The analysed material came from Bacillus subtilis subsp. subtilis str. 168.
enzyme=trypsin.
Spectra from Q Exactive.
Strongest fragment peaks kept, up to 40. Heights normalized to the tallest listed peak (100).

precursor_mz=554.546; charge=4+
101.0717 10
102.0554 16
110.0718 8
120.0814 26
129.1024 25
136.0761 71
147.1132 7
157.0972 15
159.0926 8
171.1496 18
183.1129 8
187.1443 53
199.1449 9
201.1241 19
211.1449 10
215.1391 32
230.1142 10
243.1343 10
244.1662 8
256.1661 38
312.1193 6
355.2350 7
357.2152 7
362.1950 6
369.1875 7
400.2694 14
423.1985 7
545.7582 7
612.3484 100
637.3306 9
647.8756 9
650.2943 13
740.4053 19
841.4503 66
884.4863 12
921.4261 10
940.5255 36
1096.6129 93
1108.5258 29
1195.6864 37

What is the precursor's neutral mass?
Result 2214.155 Da; calc: (m/z − 1.00728) × 4.

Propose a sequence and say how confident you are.
TLIEDGYEVVGVVTQPDRPK
Conf.: almost certain
Other candidates: none

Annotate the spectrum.
mz,ion
147.1132,y1
244.1662,y2
400.2694,y3
612.3484,y5
740.4053,y6
841.4503,y7
940.5255,y8
1096.6129,y10
1195.6864,y11
647.8756,y12++
215.1391,b2
921.4261,b8
129.1024,y1-H2O
362.1950,y6-NH3++
187.1443,a2
157.0972,int VG
171.1496,int VV-CO
183.1129,int VT-H2O
199.1449,int VV
201.1241,int VT
230.1142,int TQ
243.1343,int IE
256.1661,int VVG
355.2350,int VVGV
357.2152,int GVVT
369.1875,int PDR
101.0717,imm Q
102.0554,imm E
136.0761,imm Y

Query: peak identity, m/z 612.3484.
The peak at m/z 612.3484 comes from y5, that is, the last 5 residues (PDRPK), charge 1+.